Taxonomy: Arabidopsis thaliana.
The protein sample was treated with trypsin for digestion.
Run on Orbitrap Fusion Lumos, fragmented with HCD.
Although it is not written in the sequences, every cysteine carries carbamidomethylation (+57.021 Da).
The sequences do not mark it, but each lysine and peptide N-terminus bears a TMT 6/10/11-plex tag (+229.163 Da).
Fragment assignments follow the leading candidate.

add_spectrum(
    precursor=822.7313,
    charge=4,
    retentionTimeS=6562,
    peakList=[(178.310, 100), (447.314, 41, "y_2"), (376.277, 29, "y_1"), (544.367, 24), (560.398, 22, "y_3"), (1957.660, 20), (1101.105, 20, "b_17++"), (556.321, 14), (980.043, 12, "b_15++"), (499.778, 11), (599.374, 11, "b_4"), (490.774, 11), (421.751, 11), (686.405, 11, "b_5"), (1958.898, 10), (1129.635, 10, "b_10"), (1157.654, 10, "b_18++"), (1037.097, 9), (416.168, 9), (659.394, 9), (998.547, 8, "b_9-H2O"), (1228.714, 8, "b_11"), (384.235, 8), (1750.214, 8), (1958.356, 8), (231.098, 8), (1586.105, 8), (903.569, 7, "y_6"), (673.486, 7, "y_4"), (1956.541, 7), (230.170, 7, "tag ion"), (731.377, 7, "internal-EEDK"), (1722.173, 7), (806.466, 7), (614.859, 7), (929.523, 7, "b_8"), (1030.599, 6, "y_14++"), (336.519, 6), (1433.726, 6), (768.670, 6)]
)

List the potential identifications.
{"AQGLSVGSSLVEEDKLELATELLAK": "99%"}

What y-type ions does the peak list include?
y1, y2, y3, y4, y6 and y14.